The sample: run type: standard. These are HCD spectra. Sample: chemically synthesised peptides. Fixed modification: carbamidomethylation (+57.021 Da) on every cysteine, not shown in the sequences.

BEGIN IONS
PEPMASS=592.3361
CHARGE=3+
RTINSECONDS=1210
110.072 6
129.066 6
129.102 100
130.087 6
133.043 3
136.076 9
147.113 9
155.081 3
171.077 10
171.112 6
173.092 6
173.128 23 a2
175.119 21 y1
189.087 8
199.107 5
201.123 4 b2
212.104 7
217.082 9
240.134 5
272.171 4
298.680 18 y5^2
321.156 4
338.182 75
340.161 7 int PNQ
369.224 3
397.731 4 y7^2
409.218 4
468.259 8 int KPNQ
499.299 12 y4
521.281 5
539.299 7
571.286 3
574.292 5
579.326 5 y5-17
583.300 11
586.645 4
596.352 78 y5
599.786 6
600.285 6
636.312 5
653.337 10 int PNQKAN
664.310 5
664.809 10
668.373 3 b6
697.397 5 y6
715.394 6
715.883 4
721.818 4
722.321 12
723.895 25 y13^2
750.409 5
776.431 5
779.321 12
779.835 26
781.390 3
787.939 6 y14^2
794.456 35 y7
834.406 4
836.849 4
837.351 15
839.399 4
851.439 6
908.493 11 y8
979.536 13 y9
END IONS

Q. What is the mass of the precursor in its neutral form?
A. (m/z − 1.00728) × 3 = 1773.986 Da.

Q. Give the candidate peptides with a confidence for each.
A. SLKPNQKANPTPPNLR 99%

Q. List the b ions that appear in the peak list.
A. b2 and b6.

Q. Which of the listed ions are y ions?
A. y1, y4, y5, y6, y7, y8, y9, y13 and y14.